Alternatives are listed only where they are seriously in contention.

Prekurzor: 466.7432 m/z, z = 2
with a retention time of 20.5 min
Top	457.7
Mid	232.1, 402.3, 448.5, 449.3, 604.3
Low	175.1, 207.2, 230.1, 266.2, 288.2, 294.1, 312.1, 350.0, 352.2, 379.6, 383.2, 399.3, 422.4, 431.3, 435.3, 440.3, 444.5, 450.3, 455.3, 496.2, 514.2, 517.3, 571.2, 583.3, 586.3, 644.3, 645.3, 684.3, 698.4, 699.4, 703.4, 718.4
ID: QTVSDGLGR, probability 99%
Formula: C37H65N13O15
Calculated mass: 931.4723 Da
Mass error: -0.5 ppm
Cleavages seen: 5 of 8
From protein: DUF7847 domain-containing protein (JK351_16510, A0A8T5CQV0)
Residues: 7-15
Observed mass: 931.472 Da
Stretches of unproven order: Q1-T2, G6-L7, G8-R9
Fragment assignments: 232.1 (y2 +GR), 402.3 (y4 +GL), 517.3 (y5 +D), 604.3 (y6 +S), 703.4 (y7 +V), 312.1 (b3-17), 399.3 (b4-17), 571.2 (b6-17), 684.3 (b7-17), 457.7 (p-18^2)

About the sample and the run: Biological source: Haloferax volcanii. Conditions of this sample: strain: H66; genotype: wild type; material: cells; extract: cytosolic fraction; medium: Hv-Ca medium with uracil; time: exponential phase (OD650 0.6-0.74). The proteins underwent trypsin digestion. These are CID spectra acquired on LTQ Orbitrap Velos. Fragment masses are of low resolution, good to about 0.5 m/z.